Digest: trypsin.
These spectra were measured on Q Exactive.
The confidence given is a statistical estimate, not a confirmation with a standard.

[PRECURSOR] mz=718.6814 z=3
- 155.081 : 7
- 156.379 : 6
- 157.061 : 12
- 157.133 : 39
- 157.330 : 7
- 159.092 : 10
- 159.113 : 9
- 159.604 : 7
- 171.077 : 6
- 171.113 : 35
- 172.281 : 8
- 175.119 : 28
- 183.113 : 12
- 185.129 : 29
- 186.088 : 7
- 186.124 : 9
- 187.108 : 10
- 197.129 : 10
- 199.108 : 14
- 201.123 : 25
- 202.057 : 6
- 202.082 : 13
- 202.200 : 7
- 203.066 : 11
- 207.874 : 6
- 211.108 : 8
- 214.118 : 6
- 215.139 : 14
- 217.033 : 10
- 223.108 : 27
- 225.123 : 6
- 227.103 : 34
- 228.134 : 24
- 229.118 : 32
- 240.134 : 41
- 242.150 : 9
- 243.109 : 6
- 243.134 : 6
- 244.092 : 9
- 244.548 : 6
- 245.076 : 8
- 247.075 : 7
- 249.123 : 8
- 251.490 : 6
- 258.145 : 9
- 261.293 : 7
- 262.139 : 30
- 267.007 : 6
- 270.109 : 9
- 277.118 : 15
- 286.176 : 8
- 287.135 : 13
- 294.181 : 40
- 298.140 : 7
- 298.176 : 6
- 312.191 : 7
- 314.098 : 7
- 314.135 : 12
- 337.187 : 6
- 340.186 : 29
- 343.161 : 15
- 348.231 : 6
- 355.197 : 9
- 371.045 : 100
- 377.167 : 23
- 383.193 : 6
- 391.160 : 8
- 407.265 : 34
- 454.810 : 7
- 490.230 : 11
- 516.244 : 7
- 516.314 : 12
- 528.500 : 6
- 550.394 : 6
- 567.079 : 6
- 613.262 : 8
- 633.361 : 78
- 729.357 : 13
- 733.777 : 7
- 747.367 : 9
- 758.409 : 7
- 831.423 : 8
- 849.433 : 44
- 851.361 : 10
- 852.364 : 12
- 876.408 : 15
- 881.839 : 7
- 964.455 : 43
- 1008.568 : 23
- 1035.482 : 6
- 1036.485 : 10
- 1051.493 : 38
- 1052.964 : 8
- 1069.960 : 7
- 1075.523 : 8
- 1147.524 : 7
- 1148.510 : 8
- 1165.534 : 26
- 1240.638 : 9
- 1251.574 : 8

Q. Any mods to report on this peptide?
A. No, none to report.

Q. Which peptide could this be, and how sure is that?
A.
  EKFENVELNSDESPELFK - very strong, 99%

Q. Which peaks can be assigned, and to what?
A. y2 (294.181), y3 (407.265), y5 (633.361), y7 (849.433), y8 (964.455), y9 (1051.493), y10 (1165.534), b2 (258.145), b6 (747.367), b7 (876.408), y7-H2O (831.423), y10-H2O (1147.524), y10-NH3 (1148.510), b2-H2O (240.134), b4-H2O (516.244), b6-H2O (729.357), internal ESP (314.135), internal PEL (340.186), internal ENV (343.161), internal FEN (391.160), internal FENV (490.230)

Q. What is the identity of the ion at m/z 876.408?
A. The peak at m/z 876.408 belongs to b7, i.e. the first 7 residues (EKFENVE), charge 1+.